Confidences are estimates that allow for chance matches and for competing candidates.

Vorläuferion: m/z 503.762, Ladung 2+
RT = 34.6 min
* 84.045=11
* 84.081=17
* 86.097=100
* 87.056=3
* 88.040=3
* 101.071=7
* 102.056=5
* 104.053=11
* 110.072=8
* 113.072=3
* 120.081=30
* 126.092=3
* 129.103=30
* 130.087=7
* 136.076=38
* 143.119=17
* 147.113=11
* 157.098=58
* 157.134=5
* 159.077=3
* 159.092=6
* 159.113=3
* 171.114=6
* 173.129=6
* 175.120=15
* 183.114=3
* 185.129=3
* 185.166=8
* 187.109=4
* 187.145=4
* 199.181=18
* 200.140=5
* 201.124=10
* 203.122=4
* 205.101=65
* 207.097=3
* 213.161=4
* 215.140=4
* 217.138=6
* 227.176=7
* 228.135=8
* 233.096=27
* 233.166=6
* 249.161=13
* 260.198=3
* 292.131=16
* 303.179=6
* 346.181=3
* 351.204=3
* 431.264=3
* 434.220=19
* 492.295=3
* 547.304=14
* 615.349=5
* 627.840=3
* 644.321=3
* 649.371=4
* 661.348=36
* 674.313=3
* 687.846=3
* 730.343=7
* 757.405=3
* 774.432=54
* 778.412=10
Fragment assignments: 84.045 is imm(Q-NH3), 86.097 is imm(L/I), 87.056 is imm(N), 101.071 is imm(Q), 104.053 is imm(M), 175.120 is y1, 200.140 is internal LN-CO, 205.101 is a2, 228.135 is internal LN, 233.096 is b2, 303.179 is y2, 346.181 is b3, 434.220 is y3, 547.304 is y4, 644.321 is y5-NH3, 661.348 is y5, 757.405 is y6-NH3, 774.432 is y6
Best hit: TMLNIMQR
Estimated confidence: firm, 99%
Modified residues: none; Chemical formula: C41H75N13O12S2; Theoretical neutral mass: 1005.5100 Da; Matched intensity: 48%; Observed mass: 1005.509 Da; Stretches of unproven order: T1-M2

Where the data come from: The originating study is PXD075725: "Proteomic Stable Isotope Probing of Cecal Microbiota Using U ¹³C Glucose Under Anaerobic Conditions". Recorded for this sample: organism: mouse cecal microbiota; treatment: 100% U-13C glucose labelling; medium: deoxygenated M9 medium with 0.3 g/L sodium thioglycolate; setting: anaerobic incubation. Protease used: trypsin. Fragment spectra were generated by HCD and measured on Orbitrap Fusion Lumos.